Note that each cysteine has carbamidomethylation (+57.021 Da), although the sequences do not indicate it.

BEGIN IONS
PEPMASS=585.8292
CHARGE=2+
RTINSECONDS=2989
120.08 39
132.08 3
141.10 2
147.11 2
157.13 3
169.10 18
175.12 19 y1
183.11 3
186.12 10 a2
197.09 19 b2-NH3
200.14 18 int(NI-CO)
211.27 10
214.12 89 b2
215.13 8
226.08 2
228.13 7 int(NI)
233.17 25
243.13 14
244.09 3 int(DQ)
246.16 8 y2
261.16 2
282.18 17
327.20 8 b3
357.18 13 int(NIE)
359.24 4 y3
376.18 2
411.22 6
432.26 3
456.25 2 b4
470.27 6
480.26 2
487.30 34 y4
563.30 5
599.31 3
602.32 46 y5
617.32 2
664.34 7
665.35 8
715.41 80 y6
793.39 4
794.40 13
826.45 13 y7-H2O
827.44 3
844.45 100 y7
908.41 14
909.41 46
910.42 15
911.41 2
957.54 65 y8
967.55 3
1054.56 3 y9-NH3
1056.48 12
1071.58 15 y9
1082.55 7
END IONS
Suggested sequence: VNIEIDQLAR
Estimated confidence: 99%
Alternatives: -
Modifications: none | Formula: C50H87N15O17 | Precursor mass error: +2.9 ppm | Intensity explained: 64% | Backbone bonds with an ion: 9 of 9 | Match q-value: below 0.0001 | From protein: Riboflavin synthase (ribE, Q2YN92) | Position in protein: 183-192 | Taxon: Brucella abortus | Precursor neutral mass: 1169.644 Da | Order not fixed by the main ion series: none

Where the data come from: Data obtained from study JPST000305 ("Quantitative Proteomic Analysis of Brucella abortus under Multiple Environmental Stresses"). This sample is of Brucella abortus origin. The peptides come from proteins digested with trypsin. The instrument in this experiment was Q Exactive.